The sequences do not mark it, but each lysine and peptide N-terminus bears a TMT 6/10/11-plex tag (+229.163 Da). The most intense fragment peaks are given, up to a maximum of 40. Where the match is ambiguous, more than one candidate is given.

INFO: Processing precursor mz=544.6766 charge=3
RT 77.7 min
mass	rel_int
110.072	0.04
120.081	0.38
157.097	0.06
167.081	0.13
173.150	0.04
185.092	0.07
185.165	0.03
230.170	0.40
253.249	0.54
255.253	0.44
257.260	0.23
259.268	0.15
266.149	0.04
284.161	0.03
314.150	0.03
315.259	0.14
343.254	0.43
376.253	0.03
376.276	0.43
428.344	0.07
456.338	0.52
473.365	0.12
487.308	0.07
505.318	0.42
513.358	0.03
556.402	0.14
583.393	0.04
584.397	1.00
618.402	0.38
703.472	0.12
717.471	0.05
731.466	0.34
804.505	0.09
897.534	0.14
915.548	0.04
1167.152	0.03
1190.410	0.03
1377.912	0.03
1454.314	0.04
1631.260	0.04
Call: LLQFPSVLEK
Estimated confidence: 99%
Modified residues: only the fixed ones
Formula: C72[13C]8H132N14[15N]2O19
Precursor mass error: +1.0 ppm
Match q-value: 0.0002
Protein match: ArsA/GET3 Anion-transporting ATPase-like domain-containing protein (KIW84_045090, A0A9D4XJF3)
Taxon: Pisum sativum
Measured neutral mass: 1631.008 Da
Stretches of unproven order: none
Labelled peaks:
* 376.28 = y1
* 505.32 = y2
* 618.40 = y3
* 717.47 = y4
* 804.51 = y5
* 343.25 = b1
* 456.34 = b2
* 584.40 = b3
* 731.47 = b4
* 915.55 = b6
* 487.31 = y2-H2O
* 897.53 = b6-H2O
* 315.26 = a1
* 428.34 = a2
* 556.40 = a3
* 703.47 = a4
* 157.10 = int(PS-CO)
* 167.08 = int(PS-H2O)
* 185.09 = int(PS)
* 266.15 = int(PSV-H2O)
* 284.16 = int(PSV)
* 120.08 = F immonium
* 230.17 = tag ion

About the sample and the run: The sample analysed here came from Lathyrus oleraceus subsp. oleraceus. Sample conditions: material: seed protein isolate. Enzyme: trypsin. These spectra were measured on Q Exactive.